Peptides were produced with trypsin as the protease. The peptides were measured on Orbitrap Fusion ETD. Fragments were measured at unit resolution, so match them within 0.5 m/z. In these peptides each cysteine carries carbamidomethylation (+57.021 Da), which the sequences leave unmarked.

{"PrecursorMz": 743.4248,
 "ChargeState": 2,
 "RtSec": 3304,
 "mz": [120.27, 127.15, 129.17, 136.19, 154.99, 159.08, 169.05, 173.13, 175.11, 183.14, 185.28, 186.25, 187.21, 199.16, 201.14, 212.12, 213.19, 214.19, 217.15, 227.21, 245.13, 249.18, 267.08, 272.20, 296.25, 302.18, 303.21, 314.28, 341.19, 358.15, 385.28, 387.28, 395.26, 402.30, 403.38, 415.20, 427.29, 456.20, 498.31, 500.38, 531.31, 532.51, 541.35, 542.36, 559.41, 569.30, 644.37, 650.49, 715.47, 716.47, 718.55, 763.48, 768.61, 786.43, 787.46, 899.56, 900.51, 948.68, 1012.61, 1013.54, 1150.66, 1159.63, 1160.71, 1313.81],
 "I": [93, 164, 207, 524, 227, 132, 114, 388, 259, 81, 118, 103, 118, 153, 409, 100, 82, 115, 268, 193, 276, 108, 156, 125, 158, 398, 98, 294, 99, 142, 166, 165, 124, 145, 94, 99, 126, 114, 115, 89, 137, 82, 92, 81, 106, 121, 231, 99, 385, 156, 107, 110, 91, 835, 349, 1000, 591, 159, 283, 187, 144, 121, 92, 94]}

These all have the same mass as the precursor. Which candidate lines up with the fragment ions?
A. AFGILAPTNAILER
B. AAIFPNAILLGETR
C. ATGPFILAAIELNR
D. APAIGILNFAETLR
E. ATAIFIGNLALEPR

C fits best. Tally of matched b and y ions: 2 for A, 4 for B, 11 for C, 2 for D and 4 for E.

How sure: 99%
Fragment ions: 154.99: b2-H2O, 173.13: b2, 175.11: y1, 212.12: b3-H2O, 402.30: y3, 456.20: b5-H2O, 531.31: y4, 559.41: a6, 569.30: b6-H2O, 644.37: y5, 715.47: y6, 716.47: y6 13C, 786.43: y7, 787.46: y7 13C, 899.56: y8, 900.51: y8 13C, 1012.61: y9, 1013.54: y9 13C, 1159.63: y10, 1160.71: y10 13C, 1313.81: y12